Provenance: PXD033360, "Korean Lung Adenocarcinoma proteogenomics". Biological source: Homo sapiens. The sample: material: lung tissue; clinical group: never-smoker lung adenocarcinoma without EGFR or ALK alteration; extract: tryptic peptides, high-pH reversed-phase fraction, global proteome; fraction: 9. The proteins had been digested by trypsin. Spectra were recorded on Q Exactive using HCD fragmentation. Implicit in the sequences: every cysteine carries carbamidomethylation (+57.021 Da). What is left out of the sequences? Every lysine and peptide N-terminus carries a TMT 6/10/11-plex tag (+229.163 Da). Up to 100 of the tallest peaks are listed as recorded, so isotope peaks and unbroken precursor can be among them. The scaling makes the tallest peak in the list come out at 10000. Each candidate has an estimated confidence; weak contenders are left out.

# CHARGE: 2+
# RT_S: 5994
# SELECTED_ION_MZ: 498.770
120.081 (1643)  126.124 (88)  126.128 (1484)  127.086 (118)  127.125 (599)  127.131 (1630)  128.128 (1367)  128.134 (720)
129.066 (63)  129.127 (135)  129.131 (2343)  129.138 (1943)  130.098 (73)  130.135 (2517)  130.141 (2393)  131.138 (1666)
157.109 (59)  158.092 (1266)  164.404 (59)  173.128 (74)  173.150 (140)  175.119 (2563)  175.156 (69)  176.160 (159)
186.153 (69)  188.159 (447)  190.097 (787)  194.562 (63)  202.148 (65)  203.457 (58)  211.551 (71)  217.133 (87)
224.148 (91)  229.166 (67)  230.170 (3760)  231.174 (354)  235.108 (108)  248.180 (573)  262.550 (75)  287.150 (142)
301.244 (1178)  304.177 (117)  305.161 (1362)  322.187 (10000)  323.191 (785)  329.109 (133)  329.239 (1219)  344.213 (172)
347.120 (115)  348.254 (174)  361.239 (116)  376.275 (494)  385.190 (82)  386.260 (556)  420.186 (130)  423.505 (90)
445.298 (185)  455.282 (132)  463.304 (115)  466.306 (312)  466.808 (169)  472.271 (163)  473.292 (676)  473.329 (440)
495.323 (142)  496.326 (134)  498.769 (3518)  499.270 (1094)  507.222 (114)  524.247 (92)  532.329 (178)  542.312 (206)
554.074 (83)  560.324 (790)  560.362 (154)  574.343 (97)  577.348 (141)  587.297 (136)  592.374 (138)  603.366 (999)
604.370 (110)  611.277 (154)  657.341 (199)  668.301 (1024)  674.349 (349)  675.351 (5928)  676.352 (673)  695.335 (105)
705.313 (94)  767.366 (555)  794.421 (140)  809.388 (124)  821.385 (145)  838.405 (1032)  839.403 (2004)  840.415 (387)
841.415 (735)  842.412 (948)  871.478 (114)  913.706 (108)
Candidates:
  VGSSN(deam)FR [very high, 99%]
Formula: C40[13C]4H70N11[15N]O14 | Calculated monoisotopic mass: 995.5239 Da | Matched intensity: 79% | Taxon: Homo sapiens | Residues the ladder does not order: none
Fragment matches: [(175.119, "y1"), (322.187, "y2"), (524.247, "y4"), (611.277, "y5"), (668.301, "y6"), (329.239, "b1"), (386.260, "b2"), (473.292, "b3"), (560.324, "b4"), (675.351, "b5"), (157.109, "y1-H2O"), (158.092, "y1-NH3"), (304.177, "y2-H2O"), (305.161, "y2-NH3"), (420.186, "y3-NH3"), (507.222, "y4-NH3"), (455.282, "b3-H2O"), (542.312, "b4-H2O"), (657.341, "b5-H2O"), (301.244, "a1"), (445.298, "a3"), (532.329, "a4"), (498.769, "parent^2"), (347.120, "int. GSSN(deam)"), (120.081, "Imm-F"), (230.170, "intact tag"), (126.124, "tag reporter"), (126.128, "tag reporter"), (127.125, "tag reporter"), (127.131, "tag reporter"), (128.128, "tag reporter"), (128.134, "tag reporter"), (129.127, "tag reporter"), (129.131, "tag reporter"), (129.138, "tag reporter"), (130.135, "tag reporter"), (130.141, "tag reporter"), (131.138, "tag reporter"), (231.174, "intact tag M+1"), (323.191, "y2 M+1"), (499.270, "parent^2 M+1"), (676.352, "b5 M+1")]